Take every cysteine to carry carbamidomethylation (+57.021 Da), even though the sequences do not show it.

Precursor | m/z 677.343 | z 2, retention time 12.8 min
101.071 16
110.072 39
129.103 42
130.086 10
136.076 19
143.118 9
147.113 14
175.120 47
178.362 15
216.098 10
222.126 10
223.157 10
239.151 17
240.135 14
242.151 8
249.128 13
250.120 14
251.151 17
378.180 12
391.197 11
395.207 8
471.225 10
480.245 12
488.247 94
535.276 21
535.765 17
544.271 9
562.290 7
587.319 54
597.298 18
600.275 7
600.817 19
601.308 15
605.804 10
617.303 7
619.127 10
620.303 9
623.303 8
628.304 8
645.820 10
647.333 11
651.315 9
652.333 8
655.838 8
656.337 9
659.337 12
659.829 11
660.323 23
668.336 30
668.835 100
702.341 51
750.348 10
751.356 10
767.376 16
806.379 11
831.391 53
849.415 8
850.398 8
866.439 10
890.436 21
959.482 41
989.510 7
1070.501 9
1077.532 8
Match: H[+15.9949]IQKEDVPSER - fairly confident, 90%
Chemical formula: C56H92N18O21
Intensity explained: 62%
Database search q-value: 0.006
Source protein: Alpha-S1-casein (CSN1S1, P02662)
Protein positions: 95-105
Organism: Bos taurus
Ions assigned: 101.071 is imm(Q) | 110.072 is imm(H) | 175.120 is y(1) | 239.151 is a(2) | 242.151 is int. IQ | 378.180 is b(3)-NH3 | 391.197 is y(3) | 395.207 is b(3) | 471.225 is y(4)-NH3 | 480.245 is y(8)++ | 488.247 is y(4) | 535.276 is y(9)-H2O++ | 535.765 is y(9)-NH3++ | 544.271 is y(9)++ | 587.319 is y(5) | 600.817 is y(10)++ | 652.333 is b(5) | 668.336 is parent-H2O++ | 668.835 is parent-NH3++ | 702.341 is y(6) | 750.348 is b(6)-NH3 | 767.376 is b(6) | 831.391 is y(7) | 849.415 is b(7)-NH3 | 866.439 is b(7) | 959.482 is y(8) | 1070.501 is y(9)-NH3

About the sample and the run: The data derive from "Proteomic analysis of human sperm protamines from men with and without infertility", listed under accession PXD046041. Sample: Homo sapiens. Sample conditions: material: sperm; extract: acid-extracted protamines, gel bands of protamine 1 and 2. Protein digestion was performed with trypsin. Recorded on Orbitrap Fusion Lumos.